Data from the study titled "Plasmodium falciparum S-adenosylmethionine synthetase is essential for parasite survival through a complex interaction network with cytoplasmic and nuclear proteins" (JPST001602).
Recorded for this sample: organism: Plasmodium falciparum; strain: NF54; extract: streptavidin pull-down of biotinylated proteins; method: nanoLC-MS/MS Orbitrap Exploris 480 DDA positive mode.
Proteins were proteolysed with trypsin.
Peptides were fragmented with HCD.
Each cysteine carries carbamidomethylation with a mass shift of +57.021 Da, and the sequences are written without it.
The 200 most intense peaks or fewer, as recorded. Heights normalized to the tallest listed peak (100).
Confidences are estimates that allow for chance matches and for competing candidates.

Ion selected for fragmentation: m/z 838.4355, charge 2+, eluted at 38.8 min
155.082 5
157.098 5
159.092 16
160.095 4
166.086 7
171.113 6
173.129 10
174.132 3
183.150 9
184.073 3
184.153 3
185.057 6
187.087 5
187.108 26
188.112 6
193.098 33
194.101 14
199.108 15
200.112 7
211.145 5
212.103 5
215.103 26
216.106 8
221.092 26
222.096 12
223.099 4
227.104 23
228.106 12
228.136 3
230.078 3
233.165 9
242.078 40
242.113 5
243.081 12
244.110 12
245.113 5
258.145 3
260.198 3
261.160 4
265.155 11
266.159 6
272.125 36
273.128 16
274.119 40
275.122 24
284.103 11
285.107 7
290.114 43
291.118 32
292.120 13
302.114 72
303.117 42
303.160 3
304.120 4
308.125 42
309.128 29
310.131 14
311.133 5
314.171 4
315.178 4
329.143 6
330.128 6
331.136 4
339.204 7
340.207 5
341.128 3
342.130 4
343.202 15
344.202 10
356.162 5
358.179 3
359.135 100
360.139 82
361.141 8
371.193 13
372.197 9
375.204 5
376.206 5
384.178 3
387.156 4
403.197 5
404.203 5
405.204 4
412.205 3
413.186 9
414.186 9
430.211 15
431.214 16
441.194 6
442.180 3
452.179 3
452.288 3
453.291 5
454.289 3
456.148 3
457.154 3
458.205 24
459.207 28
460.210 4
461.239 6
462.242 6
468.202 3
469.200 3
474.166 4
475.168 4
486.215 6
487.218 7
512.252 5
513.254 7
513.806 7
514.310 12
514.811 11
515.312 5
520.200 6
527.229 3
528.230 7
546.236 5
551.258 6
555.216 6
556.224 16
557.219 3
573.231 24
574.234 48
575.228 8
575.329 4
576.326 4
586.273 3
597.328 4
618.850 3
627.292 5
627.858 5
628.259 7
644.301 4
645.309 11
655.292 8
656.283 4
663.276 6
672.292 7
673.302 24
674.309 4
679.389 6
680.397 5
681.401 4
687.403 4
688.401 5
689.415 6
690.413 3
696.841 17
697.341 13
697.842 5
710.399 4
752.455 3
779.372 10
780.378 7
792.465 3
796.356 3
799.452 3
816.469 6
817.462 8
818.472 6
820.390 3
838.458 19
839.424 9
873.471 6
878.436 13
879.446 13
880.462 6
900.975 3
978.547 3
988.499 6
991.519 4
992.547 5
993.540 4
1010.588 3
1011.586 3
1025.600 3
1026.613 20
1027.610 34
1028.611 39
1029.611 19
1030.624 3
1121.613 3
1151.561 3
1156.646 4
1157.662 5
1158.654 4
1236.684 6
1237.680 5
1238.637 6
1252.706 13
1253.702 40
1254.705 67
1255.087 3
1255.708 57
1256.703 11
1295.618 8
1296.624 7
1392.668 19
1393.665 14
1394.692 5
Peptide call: GIIPGSYDYLSSYLK
Estimated probability: 90%
Calculated mass: 1674.8505 Da
Intensity explained: 5%
Measured neutral mass: 1674.856 Da
Order not fixed by the main ion series: G1-I2, G5-S6, Y9-L10, S11-Y13, L14-K15
Labelled peaks: 1392.668 = y12; 696.841 = y12^2; 1393.665 = y12 13C; 697.341 = y12^2 13C; 1295.618 = y11; 1296.624 = y11 13C; 873.471 = y7; 171.113 = b2; 988.499 = y8; 697.842 = y12^2 13C2; 597.328 = y5; 260.198 = y2; 1151.561 = y9